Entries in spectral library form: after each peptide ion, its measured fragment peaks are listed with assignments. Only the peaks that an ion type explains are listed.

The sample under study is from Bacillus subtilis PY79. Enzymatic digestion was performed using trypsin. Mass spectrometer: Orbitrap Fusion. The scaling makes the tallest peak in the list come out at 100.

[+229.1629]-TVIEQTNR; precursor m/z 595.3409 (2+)
101.071 8% [immonium Q],
102.055 8% [immonium E],
112.087 7% [immonium R-NH3],
158.092 13% [y(1)-NH3],
175.119 54% [y(1)],
230.171 100% [cleaved tag],
272.136 18% [y(2)-NH3],
289.162 9% [y(2)],
303.224 18% [a(1)],
331.219 41% [b(1)],
371.194 5% [internal IEQ],
373.184 10% [y(3)-NH3],
390.211 7% [y(3)],
402.293 14% [a(2)],
412.277 5% [b(2)-H2O],
430.287 73% [b(2)],
501.244 9% [y(4)-NH3],
515.377 13% [a(3)],
518.270 38% [y(4)],
543.372 72% [b(3)],
586.831 6% [prec-NH3^2],
644.419 12% [a(4)],
647.313 17% [y(5)],
672.415 88% [b(4)],
760.397 33% [y(6)],
772.479 9% [a(5)],
800.474 44% [b(5)],
859.466 37% [y(7)],
883.511 7% [b(6)-H2O],
901.520 12% [b(6)]
P(correct): 99%